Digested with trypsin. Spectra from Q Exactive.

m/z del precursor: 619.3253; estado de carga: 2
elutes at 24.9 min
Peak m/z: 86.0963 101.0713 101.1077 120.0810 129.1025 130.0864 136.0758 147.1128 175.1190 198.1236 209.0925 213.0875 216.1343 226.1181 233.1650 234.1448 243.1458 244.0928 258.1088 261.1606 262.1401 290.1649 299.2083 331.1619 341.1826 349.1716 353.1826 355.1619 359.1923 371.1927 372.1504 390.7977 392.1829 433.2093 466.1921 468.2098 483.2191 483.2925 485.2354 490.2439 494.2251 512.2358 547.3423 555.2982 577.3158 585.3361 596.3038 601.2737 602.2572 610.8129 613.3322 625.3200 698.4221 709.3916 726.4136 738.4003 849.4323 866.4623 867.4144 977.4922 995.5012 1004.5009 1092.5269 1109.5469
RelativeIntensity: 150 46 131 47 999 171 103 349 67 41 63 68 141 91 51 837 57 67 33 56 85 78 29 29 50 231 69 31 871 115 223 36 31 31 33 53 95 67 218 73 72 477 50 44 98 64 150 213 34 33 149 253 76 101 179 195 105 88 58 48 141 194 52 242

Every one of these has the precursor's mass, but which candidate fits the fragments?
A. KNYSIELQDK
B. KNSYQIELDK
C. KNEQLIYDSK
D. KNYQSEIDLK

KNEQLIYDSK, listed as C. Count of matched b and y ions: 5 for A, 5 for B, 13 for C and 4 for D.

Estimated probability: 99%
Peak labels: 86.0963 imm(L/I) | 101.0713 imm(Q) | 101.1077 a1 | 129.1025 y1-H2O | 130.0864 y1-NH3 | 136.0758 imm(Y) | 147.1128 y1 | 216.1343 y2-H2O | 226.1181 b2-NH3 | 234.1448 y2 | 243.1458 b2 | 244.0928 int(NE) | 258.1088 int(EQ) | 331.1619 y3-H2O | 349.1716 y3 | 353.1826 int(EQL-H2O) | 355.1619 b3-NH3 | 371.1927 int(EQL) | 372.1504 int(NEQ) | 392.1829 int(IYD) | 483.2191 b4-NH3 | 485.2354 int(NEQL) | 494.2251 y4-H2O | 512.2358 y4 | 585.3361 a5 | 596.3038 b5-NH3 | 610.8129 precursor-NH3++ | 613.3322 b5 | 625.3200 y5 | 698.4221 a6 | 709.3916 b6-NH3 | 726.4136 b6 | 738.4003 y6 | 849.4323 y7-NH3 | 866.4623 y7 | 977.4922 y8-H2O | 995.5012 y8 | 1004.5009 b8 | 1092.5269 y9-NH3 | 1109.5469 y9